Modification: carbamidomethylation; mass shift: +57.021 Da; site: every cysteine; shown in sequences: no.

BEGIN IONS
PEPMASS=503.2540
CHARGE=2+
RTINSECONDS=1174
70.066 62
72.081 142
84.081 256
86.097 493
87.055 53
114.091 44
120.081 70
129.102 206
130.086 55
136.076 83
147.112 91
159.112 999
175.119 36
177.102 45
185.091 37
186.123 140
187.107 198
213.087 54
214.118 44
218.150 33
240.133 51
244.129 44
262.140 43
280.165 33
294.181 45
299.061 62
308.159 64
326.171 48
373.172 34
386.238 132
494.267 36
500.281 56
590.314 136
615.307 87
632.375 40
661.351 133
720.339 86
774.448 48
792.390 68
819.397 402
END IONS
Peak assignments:
  147.112 y1
  218.150 y2
  386.238 y4
  500.281 y5
  615.307 y6
  308.159 y6 2+
  819.397 y8
  187.107 b2
  244.129 b3
  129.102 y1-H2O
  130.086 y1-NH3
  159.112 a2
  240.133 internal PAA
  70.066 imm(P)
  72.081 imm(V)
  84.081 imm(K-NH3)
  87.055 imm(N)
  120.081 imm(F)
Candidate: SVGFDNPAAK (99%)
Intensity explained: 63% | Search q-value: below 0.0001 | From protein: T-complex protein 1 subunit beta (NEZAVI_LOCUS15878, A0A9P0HVV9) | Protein positions: 72-81 | Protein's organism: Nezara viridula | Neutral mass: 1004.493 Da

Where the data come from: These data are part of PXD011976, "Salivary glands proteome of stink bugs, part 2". The sample was prepared from Nezara viridula. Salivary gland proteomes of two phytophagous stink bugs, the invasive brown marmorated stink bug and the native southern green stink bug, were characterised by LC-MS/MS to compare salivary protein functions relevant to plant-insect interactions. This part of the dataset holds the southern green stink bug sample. Sample conditions: material: salivary glands; sex and stage: mature female; extract: soluble protein extract, trypsin digest. Proteins were proteolysed with trypsin. These spectra were measured on Q Exactive Plus.